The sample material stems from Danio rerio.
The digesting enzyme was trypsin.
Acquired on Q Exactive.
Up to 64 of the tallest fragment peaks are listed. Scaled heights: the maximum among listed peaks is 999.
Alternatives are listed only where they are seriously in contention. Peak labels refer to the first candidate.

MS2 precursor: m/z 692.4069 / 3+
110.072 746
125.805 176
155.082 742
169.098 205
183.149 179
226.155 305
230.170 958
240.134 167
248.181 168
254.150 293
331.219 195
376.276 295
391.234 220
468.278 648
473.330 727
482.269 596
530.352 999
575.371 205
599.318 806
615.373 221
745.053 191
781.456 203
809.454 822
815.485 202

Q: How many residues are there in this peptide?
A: 16 residues in total.

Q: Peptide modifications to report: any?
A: Yes, it bears a TMT 6/10/11-plex tag on the N-terminus and a TMT 6/10/11-plex tag on K16.

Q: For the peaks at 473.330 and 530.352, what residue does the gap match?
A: A residue mass of 57.021, that of glycine (G), matches the observed gap of 57.022.

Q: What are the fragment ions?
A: {"imm H": 110.072, "internal PG": 155.082, "cleaved tag": 230.170, "internal PGV": 254.150, "b1": 331.219, "y1": 376.276, "b2": 468.278, "y2": 473.330, "b7++": 482.269, "y3": 530.352, "b3": 599.318, "a5": 781.456, "b5": 809.454, "y6": 815.485}

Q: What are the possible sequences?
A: (+229.16)-THMPLPGVVVGDIGPK(+229.16) (prob. 99%)

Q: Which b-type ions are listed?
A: b1, b2, b3, b5 and b7.